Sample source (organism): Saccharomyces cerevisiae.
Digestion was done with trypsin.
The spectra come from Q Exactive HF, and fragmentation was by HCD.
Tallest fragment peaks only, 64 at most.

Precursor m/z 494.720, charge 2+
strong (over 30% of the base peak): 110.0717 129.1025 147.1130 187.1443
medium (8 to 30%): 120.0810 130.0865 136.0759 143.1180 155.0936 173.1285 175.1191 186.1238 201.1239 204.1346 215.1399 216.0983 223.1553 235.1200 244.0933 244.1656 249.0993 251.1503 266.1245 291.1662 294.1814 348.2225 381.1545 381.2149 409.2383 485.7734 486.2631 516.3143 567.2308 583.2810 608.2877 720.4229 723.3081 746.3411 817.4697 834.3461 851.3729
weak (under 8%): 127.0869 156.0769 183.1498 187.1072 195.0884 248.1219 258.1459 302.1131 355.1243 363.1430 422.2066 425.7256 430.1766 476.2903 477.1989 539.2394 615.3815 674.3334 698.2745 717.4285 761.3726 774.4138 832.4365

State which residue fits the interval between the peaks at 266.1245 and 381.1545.
Measured gap 115.0300 versus residue mass 115.0269: a match to aspartate (D).

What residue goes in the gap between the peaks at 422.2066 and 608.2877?
A difference of 186.0811 is observed; it matches tryptophan (W), residue mass 186.0793.

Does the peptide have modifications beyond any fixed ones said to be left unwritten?
None.

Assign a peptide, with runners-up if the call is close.
HQDWMSGK
Confidence: 99%
Close rivals: none

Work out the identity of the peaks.
imm. H (110.0717), y1-H2O (129.1025), y1-NH3 (130.0865), y1 (147.1130), y2-H2O (186.1238), y2-NH3 (187.1072), y2 (204.1346), b2-NH3 (249.0993), b2 (266.1245), y3 (291.1662), b3-H2O (363.1430), b3 (381.1545), y4 (422.2066), a4 (539.2394), b4 (567.2308), y5 (608.2877), b5 (698.2745), y6 (723.3081), y7-NH3 (834.3461), y7 (851.3729)